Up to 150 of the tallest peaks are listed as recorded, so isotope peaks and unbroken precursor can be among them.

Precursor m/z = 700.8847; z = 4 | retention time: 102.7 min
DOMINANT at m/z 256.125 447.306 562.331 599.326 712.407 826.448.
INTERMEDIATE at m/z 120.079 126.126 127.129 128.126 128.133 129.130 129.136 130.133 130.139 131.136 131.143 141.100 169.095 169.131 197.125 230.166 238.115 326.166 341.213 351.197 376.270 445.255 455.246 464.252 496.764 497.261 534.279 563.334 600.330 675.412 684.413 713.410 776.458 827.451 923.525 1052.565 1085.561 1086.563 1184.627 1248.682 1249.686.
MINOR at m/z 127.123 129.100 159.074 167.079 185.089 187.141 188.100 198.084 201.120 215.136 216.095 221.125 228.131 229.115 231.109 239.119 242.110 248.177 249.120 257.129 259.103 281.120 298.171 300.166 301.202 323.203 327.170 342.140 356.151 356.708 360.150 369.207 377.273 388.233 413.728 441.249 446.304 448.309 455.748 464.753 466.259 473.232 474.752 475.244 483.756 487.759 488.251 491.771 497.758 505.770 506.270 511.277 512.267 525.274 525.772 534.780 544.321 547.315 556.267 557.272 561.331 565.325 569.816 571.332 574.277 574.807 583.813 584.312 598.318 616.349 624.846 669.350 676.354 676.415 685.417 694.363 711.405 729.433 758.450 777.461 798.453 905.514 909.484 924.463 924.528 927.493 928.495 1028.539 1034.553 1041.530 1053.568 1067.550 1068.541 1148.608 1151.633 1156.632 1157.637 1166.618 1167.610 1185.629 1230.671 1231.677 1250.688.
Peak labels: y1 +K(+229.16) (376.270) | y2 +A (447.306) | y3 +D (562.331) | y4 +I (675.412) | y5 +T (776.458) | y6 +F (923.525) | y7 +E (1052.565) | y8 +V (1151.633) | y9 +P (1248.682) | y9²⁺ (624.846) | b1 +(+229.16)-A (301.202) | b2 +S (388.233) | b3 +G (445.255) | b5 +PG (599.326) | b6 +L (712.407) | b7 +N (826.448) | b8 +T (927.493) | b9 +T (1028.539) | b10 +G (1085.561) | b11 +V (1184.627) | y3-H2O (544.321) | y5-H2O (758.450) | y6-H2O (905.514) | y7-H2O (1034.553) | y9-H2O (1230.671) | b8-H2O (909.484) | b10-H2O (1067.550) | b11-H2O (1166.618) | a5 (571.332) | a6 (684.413) | a7 (798.453) | a11 (1156.632) | internal PA-CO (141.100) | internal TG (159.074) | internal PA (169.095) | internal VP-CO (169.131) | internal TI-CO (187.141) | internal NT-CO (188.100) | internal VP (197.125) | internal NT-H2O (198.084) | internal SL (201.120) | internal TI (215.136) | internal NT (216.095) | internal FT-CO (221.125) | internal LN (228.131) | internal VE (229.115) | internal FT-H2O (231.109) | internal PAS-H2O (238.115) | internal SGP (242.110) | internal FT (249.120) | internal PAS (256.125) | internal SLP (298.171) | internal PVE (326.166) | internal PASL (369.207) | internal PASLP (466.259) | internal PVEF (473.232) | internal PASLPV (565.325) | internal PVEFT (574.277) | imm(F) (120.079) | tag ion (230.166) | reporter (126.126) | reporter (127.123) | reporter (127.129) | reporter (128.126) | reporter (128.133) | reporter (129.130) | reporter (129.136) | reporter (130.133) | reporter (130.139) | reporter (131.136) | reporter (131.143) | internal PAS-H2O+i (239.119) | internal PAS+i (257.129) | internal PVE+i (327.170) | y1+i (377.273) | y2+i (448.309) | y3+i (563.334) | b5+i (600.330) | y4+i (676.415) | a6+i (685.417) | b6+i (713.410) | y5+i (777.461) | b7+i (827.451) | y6+i (924.528) | b8+i (928.495) | y7+i (1053.568) | b10+i (1086.563) | a11+i (1157.637) | b11+i (1185.629) | y9-H2O+i (1231.677) | y9+i (1249.686) | y9+2i (1250.688)
Match: (+229.16)-ASGPGLNTTGVPASLPVEFTIDAK(+229.16) (0.99)
Modifications: a TMT 6/10/11-plex tag on the N-terminus and a TMT 6/10/11-plex tag on K24; Chemical formula: C120[13C]8H208N28[15N]2O39; Theoretical neutral mass: 2799.5424 Da; Intensity explained: 80%; Bond coverage: 19 of 23; From protein: Filamin-A (Flna, Q8BTM8); Residues: 1550-1573; Neutral mass: 2799.510 Da; Stretches of unproven order: P4-G5, P12-L15

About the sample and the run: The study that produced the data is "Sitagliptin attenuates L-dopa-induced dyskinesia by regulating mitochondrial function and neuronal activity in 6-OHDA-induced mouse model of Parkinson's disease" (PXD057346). Sample organism: Mus musculus. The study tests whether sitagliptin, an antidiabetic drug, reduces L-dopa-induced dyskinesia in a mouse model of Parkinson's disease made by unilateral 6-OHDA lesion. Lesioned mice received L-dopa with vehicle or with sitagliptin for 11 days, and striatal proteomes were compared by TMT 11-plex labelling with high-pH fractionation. Sample conditions: run type: fraction series; material: striatum; mixed conditions: vehicle + L-dopa and sitagliptin + L-dopa; fraction: fraction 07. Digestion: trypsin. Acquired on Orbitrap Exploris 240 with HCD.